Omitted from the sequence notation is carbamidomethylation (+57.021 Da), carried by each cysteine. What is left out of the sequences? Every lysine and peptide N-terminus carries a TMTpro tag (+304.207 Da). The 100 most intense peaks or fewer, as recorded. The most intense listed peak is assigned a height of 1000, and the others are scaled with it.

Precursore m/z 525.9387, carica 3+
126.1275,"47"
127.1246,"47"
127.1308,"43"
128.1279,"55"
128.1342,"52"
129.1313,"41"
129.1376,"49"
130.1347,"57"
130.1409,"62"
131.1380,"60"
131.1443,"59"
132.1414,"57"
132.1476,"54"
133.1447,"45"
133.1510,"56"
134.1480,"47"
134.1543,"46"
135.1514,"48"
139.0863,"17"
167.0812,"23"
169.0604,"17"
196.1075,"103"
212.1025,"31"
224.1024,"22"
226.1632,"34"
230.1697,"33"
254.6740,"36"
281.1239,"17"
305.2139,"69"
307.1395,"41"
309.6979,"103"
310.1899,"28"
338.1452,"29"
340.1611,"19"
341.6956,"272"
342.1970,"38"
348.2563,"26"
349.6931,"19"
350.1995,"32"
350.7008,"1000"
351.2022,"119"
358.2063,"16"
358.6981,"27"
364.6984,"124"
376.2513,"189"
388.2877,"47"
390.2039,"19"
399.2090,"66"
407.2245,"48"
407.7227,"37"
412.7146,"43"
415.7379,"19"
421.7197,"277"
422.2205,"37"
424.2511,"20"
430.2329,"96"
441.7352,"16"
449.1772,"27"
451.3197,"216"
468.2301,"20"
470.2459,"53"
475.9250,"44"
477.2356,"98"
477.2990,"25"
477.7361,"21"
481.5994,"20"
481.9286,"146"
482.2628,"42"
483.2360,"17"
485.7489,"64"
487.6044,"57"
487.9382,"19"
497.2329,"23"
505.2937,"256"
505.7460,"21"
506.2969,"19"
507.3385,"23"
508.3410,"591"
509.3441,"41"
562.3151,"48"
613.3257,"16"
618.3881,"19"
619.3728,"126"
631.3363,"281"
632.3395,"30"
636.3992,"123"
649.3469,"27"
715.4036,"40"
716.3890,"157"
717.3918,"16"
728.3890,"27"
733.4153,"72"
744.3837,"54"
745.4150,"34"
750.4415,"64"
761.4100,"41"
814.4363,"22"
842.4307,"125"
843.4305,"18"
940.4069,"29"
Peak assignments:
* 126.1275 = reporter
* 127.1246 = reporter
* 127.1308 = reporter
* 128.1279 = reporter
* 128.1342 = reporter
* 129.1313 = reporter
* 129.1376 = reporter
* 130.1347 = reporter
* 130.1409 = reporter
* 131.1380 = reporter
* 131.1443 = reporter
* 132.1414 = reporter
* 132.1476 = reporter
* 133.1447 = reporter
* 133.1510 = reporter
* 134.1480 = reporter
* 134.1543 = reporter
* 135.1514 = reporter
* 226.1632 = y1++
* 254.6740 = y2++
* 305.2139 = whole tag
* 310.1899 = y3-NH3++
* 340.1611 = int PNQ
* 348.2563 = a1
* 376.2513 = b1
* 415.7379 = y5-NH3++
* 424.2511 = y5++
* 451.3197 = y1
* 477.2990 = a2
* 505.2937 = b2
* 506.2969 = b2 M+1
* 508.3410 = y2
* 509.3441 = y2 M+1
* 562.3151 = b3
* 618.3881 = y3-H2O
* 619.3728 = y3-NH3
* 631.3363 = b4-H3PO4
* 632.3395 = b4-H3PO4 M+1
* 636.3992 = y3
* 728.3890 = b5-H3PO4
* 733.4153 = y4-NH3
* 750.4415 = y4
* 842.4307 = b6-H3PO4
* 843.4305 = b6-H3PO4 M+1
* 940.4069 = b6
Peptide matches:
- AEGS[Phospho]PNQGK - 0.99
Chemical formula: C51[13C]14H109N14[15N]4O24P
Calculated monoisotopic mass: 1574.7951 Da
Mass error: -0.5 ppm
Intensity explained: 47%
Backbone bonds with an ion: 8 of 8
Source protein: Ribosome-binding protein 1 (RRBP1, Q9P2E9)
Residues: 580-588
Organism: Homo sapiens
Neutral mass: 1574.794 Da
Order not fixed by the main ion series: none

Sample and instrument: Sample origin: Homo sapiens. Sample details: extract: phosphopeptide enrichment (Fe-NTA). Digestion protease: trypsin. Mass spectrometer Orbitrap Fusion Lumos, fragmentation HCD.